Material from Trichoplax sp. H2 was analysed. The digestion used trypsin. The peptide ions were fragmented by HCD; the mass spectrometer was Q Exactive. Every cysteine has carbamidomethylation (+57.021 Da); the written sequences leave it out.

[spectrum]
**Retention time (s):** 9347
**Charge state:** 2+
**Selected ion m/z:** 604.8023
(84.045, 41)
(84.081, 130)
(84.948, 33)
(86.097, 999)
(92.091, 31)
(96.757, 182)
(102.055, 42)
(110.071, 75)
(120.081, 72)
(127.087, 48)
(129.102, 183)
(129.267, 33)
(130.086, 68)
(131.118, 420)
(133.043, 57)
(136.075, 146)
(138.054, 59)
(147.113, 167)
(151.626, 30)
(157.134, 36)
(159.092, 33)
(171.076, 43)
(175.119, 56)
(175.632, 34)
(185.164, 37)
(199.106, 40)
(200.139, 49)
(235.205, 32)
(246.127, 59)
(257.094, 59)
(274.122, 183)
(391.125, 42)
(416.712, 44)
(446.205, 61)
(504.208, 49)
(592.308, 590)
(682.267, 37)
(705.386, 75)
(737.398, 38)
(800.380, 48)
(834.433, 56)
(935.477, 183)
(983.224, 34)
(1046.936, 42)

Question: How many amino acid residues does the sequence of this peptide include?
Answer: 10 amino acid residues.

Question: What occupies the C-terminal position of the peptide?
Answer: That is lysine (K).

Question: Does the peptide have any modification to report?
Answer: No modification to report.

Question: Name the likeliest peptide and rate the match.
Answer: LCTEIPSNFK (high)

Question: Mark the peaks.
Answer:
147.11 → y1
592.31 → y5
705.39 → y6
834.43 → y7
935.48 → y8
274.12 → b2
504.21 → b4
129.10 → y1-H2O
130.09 → y1-NH3
246.13 → a2
391.13 → int. CTE
446.21 → int. PSNF
84.05 → imm(E-H2O)
84.08 → imm(K-NH3)
86.10 → imm(L/I)
102.06 → imm(E)
120.08 → imm(F)
133.04 → imm(C(cam))

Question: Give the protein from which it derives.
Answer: Lipoxygenase domain-containing protein (TRIADDRAFT_50085, B3RT70, Trichoplax adhaerens), residues 228 to 237.